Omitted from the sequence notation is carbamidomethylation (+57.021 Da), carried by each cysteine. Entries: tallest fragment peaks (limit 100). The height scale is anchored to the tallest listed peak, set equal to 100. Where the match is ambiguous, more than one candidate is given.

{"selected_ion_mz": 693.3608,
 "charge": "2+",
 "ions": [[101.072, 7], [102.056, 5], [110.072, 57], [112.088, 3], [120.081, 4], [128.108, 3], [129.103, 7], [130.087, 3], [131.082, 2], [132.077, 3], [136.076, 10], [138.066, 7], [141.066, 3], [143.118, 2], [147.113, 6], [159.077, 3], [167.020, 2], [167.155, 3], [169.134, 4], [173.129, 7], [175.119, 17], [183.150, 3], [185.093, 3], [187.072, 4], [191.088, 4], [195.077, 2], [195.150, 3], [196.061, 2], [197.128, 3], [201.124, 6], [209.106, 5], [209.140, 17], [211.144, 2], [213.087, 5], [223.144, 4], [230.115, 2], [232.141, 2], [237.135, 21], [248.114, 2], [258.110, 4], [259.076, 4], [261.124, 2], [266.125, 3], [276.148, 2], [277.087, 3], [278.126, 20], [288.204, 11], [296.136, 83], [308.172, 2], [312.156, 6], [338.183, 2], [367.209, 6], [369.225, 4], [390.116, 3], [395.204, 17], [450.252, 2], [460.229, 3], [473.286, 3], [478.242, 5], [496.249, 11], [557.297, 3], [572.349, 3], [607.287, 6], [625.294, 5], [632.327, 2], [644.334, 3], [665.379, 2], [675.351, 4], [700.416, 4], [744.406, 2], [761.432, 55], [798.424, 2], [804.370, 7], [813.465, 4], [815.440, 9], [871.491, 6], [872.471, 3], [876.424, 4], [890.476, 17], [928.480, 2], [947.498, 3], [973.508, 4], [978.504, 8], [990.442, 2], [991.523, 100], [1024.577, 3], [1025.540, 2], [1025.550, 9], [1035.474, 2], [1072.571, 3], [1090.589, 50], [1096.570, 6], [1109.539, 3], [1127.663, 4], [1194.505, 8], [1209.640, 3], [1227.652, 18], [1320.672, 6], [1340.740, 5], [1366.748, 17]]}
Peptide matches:
  SAHVTEPTLAFGR (prob. 0.99)
Modifications: none | Formula: C61H96N18O19 | Calculated mass: 1384.7099 Da | Precursor error: -2.1 ppm | Matched intensity: 66% | Organism: Streptomyces rimosus | Order taken from the database: S1-A2, P7-F11
Peak identities:
  102.056 immonium E
  110.072 immonium H
  112.088 immonium R-NH3
  120.081 immonium F
  131.082 a2
  141.066 b2-H2O
  159.077 b2
  173.129 VT-CO internal
  175.119 y1
  201.124 VT internal
  209.140 HV-CO internal
  232.141 y2
  237.135 HV internal
  278.126 b3-H2O
  296.136 b3
  308.172 AHV internal
  338.183 HVT internal
  367.209 a4
  395.204 b4
  478.242 b5-H2O
  496.249 b5
  607.287 b6-H2O
  625.294 b6
  744.406 y7-NH3
  761.432 y7
  872.471 y8-H2O
  890.476 y8
  973.508 y9-H2O
  991.523 y9
  1072.571 y10-H2O
  1090.589 y10
  1209.640 y11-H2O
  1227.652 y11

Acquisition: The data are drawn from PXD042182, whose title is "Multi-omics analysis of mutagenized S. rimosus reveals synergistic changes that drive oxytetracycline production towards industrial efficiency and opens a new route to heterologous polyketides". The sample analysed here came from Streptomyces rimosus subsp. rimosus. Sample conditions: material: cells. For digestion, trypsin was used. Data were collected on Q Exactive HF. Multiply charged fragments may be listed at their singly charged m/z, since the data were charge-deconvoluted.